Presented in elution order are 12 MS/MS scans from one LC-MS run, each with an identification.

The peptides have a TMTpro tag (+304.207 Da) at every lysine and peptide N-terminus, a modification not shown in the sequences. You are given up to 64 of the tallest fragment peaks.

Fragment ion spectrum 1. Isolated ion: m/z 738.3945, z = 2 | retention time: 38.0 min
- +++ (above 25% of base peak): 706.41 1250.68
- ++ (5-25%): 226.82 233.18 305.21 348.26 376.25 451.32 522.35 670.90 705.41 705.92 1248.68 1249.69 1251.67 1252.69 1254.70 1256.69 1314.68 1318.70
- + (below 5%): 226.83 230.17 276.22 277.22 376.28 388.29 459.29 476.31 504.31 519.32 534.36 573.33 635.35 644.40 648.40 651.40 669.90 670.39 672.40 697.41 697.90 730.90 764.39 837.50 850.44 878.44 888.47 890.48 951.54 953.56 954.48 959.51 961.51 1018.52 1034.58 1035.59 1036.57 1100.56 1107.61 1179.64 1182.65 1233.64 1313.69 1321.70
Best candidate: AQMENM[Oxidation]K
Conf.: very likely, 90%
Peak labels: 376.25 (b1) | 451.32 (y1) | 305.21 (intact tag) | 348.26 (a1) | 764.39 (b4) | 504.31 (b2) | 850.44 (a5) | 878.44 (b5) | 635.35 (b3) | 648.40 (y3-64) | 954.48 (y5-18) | 476.31 (a2) | 534.36 (y2-64)

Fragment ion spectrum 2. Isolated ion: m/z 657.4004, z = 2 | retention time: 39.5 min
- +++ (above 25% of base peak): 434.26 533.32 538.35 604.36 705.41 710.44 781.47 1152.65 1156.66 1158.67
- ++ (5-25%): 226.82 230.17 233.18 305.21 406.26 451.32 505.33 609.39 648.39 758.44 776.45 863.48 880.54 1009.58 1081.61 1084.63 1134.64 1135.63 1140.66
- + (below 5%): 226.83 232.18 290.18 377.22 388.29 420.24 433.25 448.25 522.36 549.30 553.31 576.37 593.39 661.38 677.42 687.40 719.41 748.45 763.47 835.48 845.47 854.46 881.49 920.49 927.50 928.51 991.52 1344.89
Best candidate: EVATASK
Conf.: near certain, 99%
Peak labels: 434.26 (b1) | 533.32 (b2) | 781.47 (y5) | 538.35 (y2) | 604.36 (b3) | 710.44 (y4) | 705.41 (b4) | 609.39 (y3) | 880.54 (y6) | 776.45 (b5) | 451.32 (y1) | 863.48 (b6) | 305.21 (intact tag) | 648.39 (parent-18^2) | 406.26 (a1) | 758.44 (b5-18) | 505.33 (a2) | 687.40 (b4-18) | 576.37 (a3) | 845.47 (b6-18) | 748.45 (a5) | 763.47 (y5-18) | 677.42 (a4) | 835.48 (a6)

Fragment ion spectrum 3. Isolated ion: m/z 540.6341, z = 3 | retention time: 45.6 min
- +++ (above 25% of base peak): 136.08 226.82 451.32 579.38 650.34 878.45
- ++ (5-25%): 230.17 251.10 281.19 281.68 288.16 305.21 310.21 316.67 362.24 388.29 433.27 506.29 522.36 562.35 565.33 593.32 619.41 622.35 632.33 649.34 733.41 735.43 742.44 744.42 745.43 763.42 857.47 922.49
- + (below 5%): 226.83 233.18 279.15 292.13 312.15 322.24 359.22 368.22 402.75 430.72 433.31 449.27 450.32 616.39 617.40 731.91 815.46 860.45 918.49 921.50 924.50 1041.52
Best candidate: GSGSGIDYQK
Conf.: near certain, 99%
Peak labels: 451.32 (y1) | 650.34 (b5) | 878.45 (b7) | 136.08 (immonium Y) | 579.38 (y2) | 562.35 (y2-17) | 593.32 (b4) | 305.21 (intact tag) | 763.42 (b6) | 742.44 (y3) | 506.29 (b3) | 857.47 (y4) | 632.33 (b5-18) | 735.43 (a6) | 281.68 (y2-17^2) | 565.33 (a4) | 622.35 (a5) | 362.24 (b1) | 449.27 (b2) | 292.13 (int YQ) | 1041.52 (b8) | 433.31 (y1-18) | 860.45 (b7-18)

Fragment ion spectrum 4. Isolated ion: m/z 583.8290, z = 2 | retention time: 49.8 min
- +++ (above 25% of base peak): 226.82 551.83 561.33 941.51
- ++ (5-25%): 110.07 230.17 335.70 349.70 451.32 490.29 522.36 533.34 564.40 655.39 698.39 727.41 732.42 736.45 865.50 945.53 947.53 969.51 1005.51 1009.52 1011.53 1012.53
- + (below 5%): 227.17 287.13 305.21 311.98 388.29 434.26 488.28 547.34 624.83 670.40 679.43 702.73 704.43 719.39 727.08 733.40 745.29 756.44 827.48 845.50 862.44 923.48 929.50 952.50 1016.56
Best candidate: ELANLM[Oxidation]R
Conf.: very likely, 90%
Peak labels: 551.83 (parent-64^2) | 732.42 (b4) | 704.43 (a4) | 305.21 (intact tag) | 434.26 (b1) | 547.34 (b2) | 733.40 (y6) | 845.50 (b5)
Another precursor seems to contribute: GQAHWEGDIK/3 at m/z 583.66, with 451.32 (y1) | 490.29 (b2) | 561.33 (b3) | 564.40 (y2) | 679.43 (y3) | 698.39 (b4) | 736.45 (y4) | 865.50 (y5)

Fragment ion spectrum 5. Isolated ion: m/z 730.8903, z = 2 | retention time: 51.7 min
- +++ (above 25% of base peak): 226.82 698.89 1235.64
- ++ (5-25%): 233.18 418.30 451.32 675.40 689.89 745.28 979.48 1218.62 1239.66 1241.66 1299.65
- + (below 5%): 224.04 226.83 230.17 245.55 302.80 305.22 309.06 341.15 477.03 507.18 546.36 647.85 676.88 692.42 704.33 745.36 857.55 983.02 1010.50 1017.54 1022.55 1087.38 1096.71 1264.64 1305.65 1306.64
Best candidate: LQESM[Oxidation]TYIR
Conf.: very likely, 90%
Peak labels: 698.89 (parent-64^2) | 418.30 (b1) | 979.48 (y8-64) | 675.40 (b3) | 1010.50 (b6) | 305.22 (intact tag) | 546.36 (b2)

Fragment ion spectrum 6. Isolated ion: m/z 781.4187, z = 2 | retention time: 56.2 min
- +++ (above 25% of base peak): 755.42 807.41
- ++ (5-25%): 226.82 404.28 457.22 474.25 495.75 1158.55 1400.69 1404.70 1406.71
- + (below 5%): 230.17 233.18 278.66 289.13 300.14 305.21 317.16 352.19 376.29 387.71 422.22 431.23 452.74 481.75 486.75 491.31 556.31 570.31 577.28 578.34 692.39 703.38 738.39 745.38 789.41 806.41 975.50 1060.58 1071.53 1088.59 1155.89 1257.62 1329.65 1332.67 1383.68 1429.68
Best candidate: VSSNDPALPAMR
Conf.: near certain, 99%
Peak labels: 755.42 (y7) | 807.41 (b5) | 404.28 (b1) | 457.22 (y4-17) | 474.25 (y4) | 1158.55 (y11) | 975.50 (b7) | 376.29 (a1) | 1088.59 (b8) | 491.31 (b2) | 305.21 (intact tag) | 692.39 (b4) | 738.39 (y7-17) | 289.13 (y2-17) | 789.41 (b5-18) | 1071.53 (y10) | 300.14 (int PAM) | 578.34 (b3) | 570.31 (y5-17)

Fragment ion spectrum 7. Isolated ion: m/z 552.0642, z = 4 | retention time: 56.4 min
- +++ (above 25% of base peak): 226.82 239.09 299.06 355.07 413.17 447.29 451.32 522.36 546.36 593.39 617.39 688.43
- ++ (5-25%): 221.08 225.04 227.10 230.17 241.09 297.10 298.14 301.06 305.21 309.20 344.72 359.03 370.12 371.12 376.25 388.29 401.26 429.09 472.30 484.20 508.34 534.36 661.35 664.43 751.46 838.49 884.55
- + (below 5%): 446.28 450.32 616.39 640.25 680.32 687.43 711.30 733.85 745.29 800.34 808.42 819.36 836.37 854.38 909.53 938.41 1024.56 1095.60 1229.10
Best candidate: AAVAAPVPEADASSAAAK
Conf.: near certain, 99%
Peak labels: 688.43 (b5) | 617.39 (b4) | 451.32 (y1) | 546.36 (b3) | 522.36 (y2) | 593.39 (y3) | 413.17 (int PEAD) | 447.29 (b2) | 884.55 (b7) | 227.10 (int PE) | 305.21 (intact tag) | 298.14 (int PEA) | 838.49 (y6) | 751.46 (y5) | 484.20 (int PEADA) | 664.43 (y4) | 661.35 (y11^2) | 376.25 (b1) | 1095.60 (y9) | 1024.56 (y8) | 909.53 (y7)

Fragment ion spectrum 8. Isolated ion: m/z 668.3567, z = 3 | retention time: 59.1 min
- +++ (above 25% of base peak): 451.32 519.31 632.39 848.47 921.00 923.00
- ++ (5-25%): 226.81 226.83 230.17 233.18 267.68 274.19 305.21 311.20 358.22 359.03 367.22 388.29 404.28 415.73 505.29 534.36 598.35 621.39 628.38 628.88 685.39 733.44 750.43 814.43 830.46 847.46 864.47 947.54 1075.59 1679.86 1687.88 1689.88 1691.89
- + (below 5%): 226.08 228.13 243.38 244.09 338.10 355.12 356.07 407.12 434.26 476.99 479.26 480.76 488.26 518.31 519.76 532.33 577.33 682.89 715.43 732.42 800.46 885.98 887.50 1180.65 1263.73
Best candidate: VDLTDVQNESM[Oxidation]K
Conf.: near certain, 99%
Peak labels: 848.47 (b5) | 519.31 (b2) | 451.32 (y1) | 632.39 (b3) | 685.39 (y3) | 621.39 (y3-64) | 947.54 (b6) | 598.35 (y2) | 733.44 (b4) | 404.28 (b1) | 534.36 (y2-64) | 864.47 (y5-64) | 305.21 (intact tag) | 1075.59 (b7) | 750.43 (y4-64) | 830.46 (b5-18) | 814.43 (y4) | 715.43 (b4-18) | 226.08 (int NE-18) | 228.13 (int VQ) | 244.09 (int NE) | 519.76 (y6-18^2)

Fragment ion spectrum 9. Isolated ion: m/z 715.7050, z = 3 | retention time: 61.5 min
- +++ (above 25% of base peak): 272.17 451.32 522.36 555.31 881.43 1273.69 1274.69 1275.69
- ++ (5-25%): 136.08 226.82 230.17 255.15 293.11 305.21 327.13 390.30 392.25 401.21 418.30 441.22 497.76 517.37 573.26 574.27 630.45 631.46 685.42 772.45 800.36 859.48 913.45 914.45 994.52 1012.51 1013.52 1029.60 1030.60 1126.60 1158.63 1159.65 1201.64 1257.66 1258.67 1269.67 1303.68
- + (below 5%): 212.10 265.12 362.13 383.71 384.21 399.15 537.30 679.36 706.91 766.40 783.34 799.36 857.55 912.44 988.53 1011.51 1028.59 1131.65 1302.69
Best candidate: SYPNDLYESSYAK
Conf.: near certain, 99%
Peak labels: 881.43 (b5) | 522.36 (y2) | 555.31 (b2) | 451.32 (y1) | 994.52 (b6) | 136.08 (immonium Y) | 327.13 (int PND) | 685.42 (y3) | 772.45 (y4) | 859.48 (y5) | 392.25 (b1) | 305.21 (intact tag) | 537.30 (b2-18) | 766.40 (b4) | 988.53 (y6)
Another precursor seems to contribute: IVLPEGDEPR/2 at m/z 714.90, with 272.17 (y2) | 401.21 (y3) | 517.37 (b2) | 573.26 (y5) | 630.45 (b3) | 799.36 (y7) | 912.44 (y8) | 1011.51 (y9)

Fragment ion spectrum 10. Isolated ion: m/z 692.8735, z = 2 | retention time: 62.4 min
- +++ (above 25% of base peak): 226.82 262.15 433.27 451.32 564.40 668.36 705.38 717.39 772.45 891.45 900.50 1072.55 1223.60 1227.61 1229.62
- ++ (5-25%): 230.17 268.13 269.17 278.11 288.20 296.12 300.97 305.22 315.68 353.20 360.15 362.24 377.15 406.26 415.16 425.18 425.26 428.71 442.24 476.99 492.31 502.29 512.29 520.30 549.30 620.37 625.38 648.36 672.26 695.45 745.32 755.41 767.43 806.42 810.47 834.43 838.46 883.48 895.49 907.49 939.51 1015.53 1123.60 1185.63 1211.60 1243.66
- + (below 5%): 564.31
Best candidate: TFDVAGIDSR
Conf.: near certain, 99%
Peak labels: 262.15 (y2) | 717.39 (y7) | 668.36 (b3) | 1123.60 (b8) | 895.49 (b6) | 767.43 (b4) | 406.26 (b1) | 305.22 (intact tag) | 810.47 (a5) | 360.15 (y3-17) | 838.46 (b5)

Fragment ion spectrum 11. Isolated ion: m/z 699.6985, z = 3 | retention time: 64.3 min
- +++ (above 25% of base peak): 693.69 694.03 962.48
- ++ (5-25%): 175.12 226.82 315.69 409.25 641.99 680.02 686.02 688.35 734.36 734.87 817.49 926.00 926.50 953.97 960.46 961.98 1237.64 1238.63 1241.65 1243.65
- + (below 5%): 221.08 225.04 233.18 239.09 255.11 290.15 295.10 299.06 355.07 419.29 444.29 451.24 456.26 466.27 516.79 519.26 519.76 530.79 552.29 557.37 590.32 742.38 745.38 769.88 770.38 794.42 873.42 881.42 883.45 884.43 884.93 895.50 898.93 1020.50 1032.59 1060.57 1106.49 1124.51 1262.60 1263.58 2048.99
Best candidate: RLQDNEFMEALRDR
Conf.: near certain, 99%
Peak labels: 694.03 (parent-17^3) | 962.48 (b13^2 M+1) | 693.69 (parent-18^3) | 175.12 (y1) | 961.98 (b13^2) | 409.25 (b4^2) | 734.87 (b9^2 M+1) | 817.49 (b4) | 315.69 (y5^2) | 734.36 (b9^2) | 530.79 (b6^2) | 770.38 (b10^2 M+1) | 519.76 (y8^2 M+1) | 769.88 (b10^2) | 1263.58 (y10-17) | 290.15 (y2) | 519.26 (y8^2) | 873.42 (y7-17) | 742.38 (y6-17) | 1020.50 (y8-17) | 1060.57 (b6) | 1262.60 (y10-18) | 456.26 (int ALRD) | 557.37 (b2-17) | 466.27 (b5^2)

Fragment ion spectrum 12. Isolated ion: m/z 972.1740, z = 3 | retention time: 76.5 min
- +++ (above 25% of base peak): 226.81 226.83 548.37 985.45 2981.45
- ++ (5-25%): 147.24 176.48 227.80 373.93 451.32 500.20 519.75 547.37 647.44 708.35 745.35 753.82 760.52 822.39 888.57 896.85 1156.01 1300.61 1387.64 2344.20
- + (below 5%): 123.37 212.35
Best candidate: DSNSNYPFASPEGEAGVQLVPK
Conf.: very likely, 90%
Peak labels: 548.37 (y2) | 985.45 (b6) | 647.44 (y3) | 822.39 (b5) | 1387.64 (b10) | 760.52 (y4) | 708.35 (b4) | 1300.61 (b9) | 451.32 (y1)

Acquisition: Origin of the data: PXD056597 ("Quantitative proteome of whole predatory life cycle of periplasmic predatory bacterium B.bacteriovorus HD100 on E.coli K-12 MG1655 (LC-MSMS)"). Origin (species): Bdellovibrio bacteriovorus HD100. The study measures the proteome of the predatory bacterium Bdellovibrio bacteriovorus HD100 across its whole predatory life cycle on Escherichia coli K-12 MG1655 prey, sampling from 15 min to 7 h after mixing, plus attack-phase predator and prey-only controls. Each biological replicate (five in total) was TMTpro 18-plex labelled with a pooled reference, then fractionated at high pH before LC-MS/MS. Conditions of this sample: strain: HD100 and K-12 MG1655; material: cell pellet; genotype: wild type; medium: Ca/HEPES buffer. The proteins underwent trypsin digestion. Spectrometer: Orbitrap Fusion Lumos.